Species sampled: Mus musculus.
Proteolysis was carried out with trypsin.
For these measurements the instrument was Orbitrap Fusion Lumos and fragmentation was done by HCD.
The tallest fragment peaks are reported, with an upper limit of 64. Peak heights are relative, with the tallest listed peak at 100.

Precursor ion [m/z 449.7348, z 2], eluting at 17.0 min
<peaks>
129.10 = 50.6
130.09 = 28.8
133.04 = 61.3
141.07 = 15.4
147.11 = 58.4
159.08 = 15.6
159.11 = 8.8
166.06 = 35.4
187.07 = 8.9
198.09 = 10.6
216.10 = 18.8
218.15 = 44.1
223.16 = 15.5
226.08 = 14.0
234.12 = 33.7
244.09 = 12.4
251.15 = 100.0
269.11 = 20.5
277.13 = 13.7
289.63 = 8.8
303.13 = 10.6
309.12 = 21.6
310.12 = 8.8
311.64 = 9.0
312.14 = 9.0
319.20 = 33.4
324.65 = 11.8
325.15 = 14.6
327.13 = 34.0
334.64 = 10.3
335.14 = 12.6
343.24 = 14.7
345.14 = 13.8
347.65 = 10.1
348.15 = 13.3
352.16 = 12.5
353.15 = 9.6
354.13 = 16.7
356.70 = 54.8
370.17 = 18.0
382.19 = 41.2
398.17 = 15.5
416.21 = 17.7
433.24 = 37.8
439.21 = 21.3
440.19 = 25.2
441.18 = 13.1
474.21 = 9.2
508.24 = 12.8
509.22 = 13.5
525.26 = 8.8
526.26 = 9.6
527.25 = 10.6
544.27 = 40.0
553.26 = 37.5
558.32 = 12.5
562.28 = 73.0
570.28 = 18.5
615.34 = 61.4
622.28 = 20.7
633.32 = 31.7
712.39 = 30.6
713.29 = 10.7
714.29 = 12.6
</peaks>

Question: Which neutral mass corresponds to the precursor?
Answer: The m/z less the proton mass (1.00728), all multiplied by 2, is 897.455 Da.

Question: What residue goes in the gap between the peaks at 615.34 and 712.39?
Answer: Here the gap is 97.05, a match for proline (P) with its residue mass of 97.05.

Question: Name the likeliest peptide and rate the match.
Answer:
1. GEPGAGSPVK [very strong, 99%]

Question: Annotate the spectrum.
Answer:
  147.11 y1
  343.24 y3
  558.32 y6
  615.34 y7
  712.39 y8
  356.70 y8++
  187.07 b2
  129.10 y1-H2O
  130.09 y1-NH3
  159.08 a2

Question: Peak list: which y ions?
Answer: y1, y3, y6, y7 and y8.

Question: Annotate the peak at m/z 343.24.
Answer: m/z 343.24 is assigned as y3, that is, the last 3 residues (PVK), charge 1+.

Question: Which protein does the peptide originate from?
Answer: 5-oxoprolinase (Oplah, Q8K010), residues 145 to 154.